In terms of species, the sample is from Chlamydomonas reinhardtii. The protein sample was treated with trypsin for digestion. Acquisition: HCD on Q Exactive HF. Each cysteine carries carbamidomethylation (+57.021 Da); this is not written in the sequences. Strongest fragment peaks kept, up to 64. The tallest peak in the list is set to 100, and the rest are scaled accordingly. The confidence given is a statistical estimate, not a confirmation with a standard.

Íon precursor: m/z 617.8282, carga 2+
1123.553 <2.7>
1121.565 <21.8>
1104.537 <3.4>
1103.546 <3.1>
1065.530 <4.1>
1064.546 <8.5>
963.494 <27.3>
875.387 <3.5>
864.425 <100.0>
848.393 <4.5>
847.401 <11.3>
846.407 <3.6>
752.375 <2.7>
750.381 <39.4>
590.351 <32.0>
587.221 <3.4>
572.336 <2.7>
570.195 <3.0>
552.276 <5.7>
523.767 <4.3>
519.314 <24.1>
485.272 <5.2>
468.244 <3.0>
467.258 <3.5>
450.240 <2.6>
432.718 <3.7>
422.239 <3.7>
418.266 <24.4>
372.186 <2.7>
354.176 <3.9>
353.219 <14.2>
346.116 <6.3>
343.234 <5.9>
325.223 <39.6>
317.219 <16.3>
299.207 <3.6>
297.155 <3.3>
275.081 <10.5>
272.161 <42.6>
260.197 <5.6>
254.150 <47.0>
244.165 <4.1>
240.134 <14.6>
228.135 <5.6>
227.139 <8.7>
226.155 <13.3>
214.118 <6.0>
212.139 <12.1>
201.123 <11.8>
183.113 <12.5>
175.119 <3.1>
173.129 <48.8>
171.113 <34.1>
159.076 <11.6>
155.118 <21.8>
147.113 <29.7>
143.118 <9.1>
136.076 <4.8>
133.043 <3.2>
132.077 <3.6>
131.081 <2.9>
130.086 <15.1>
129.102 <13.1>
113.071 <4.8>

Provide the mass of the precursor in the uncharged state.
1233.642 Da, where the mass equals 2 times (m/z − 1.00728).

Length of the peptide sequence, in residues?
It has 12 residues.

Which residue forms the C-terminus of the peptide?
K, that is, lysine.

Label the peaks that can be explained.
* 147.113 = y1 +K
* 260.197 = y2 +I
* 317.219 = y3 +G
* 418.266 = y4 +T
* 519.314 = y5 +T
* 590.351 = y6 +A
* 750.381 = y7 +C
* 864.425 = y8 +N
* 432.718 = y8^2
* 963.494 = y9 +V
* 1064.546 = y10 +T
* 1121.565 = y11 +G
* 171.113 = b2 +LG
* 272.161 = b3 +T
* 485.272 = b5 +VN
* 129.102 = y1-H2O
* 130.086 = y1-NH3
* 299.207 = y3-H2O
* 572.336 = y6-H2O
* 846.407 = y8-H2O
* 847.401 = y8-NH3
* 523.767 = y10-H2O^2
* 1103.546 = y11-H2O
* 1104.537 = y11-NH3
* 552.276 = y11-H2O^2
* 254.150 = b3-H2O
* 353.219 = b4-H2O
* 467.258 = b5-H2O
* 468.244 = b5-NH3
* 143.118 = a2
* 244.165 = a3
* 131.081 = GT-CO internal
* 159.076 = GT internal
* 173.129 = TV-CO internal
* 183.113 = TV-H2O internal
* 201.123 = TV internal
* 214.118 = VN internal
* 275.081 = NC internal
* 346.116 = NCA internal
* 372.186 = GTVN internal
* 133.043 = immonium C(cam)

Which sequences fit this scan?
LGTVNCATTGIK (confidence 99%)

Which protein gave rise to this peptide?
Uncharacterized protein (CHLRE_09g392867v5, A0A2K3DCH9), residues 2388 to 2399 (not unique: other genes encoding it, 1).

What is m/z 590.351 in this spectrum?
For m/z 590.351, the assignment is y6: the last 6 residues (ATTGIK), charge 1+.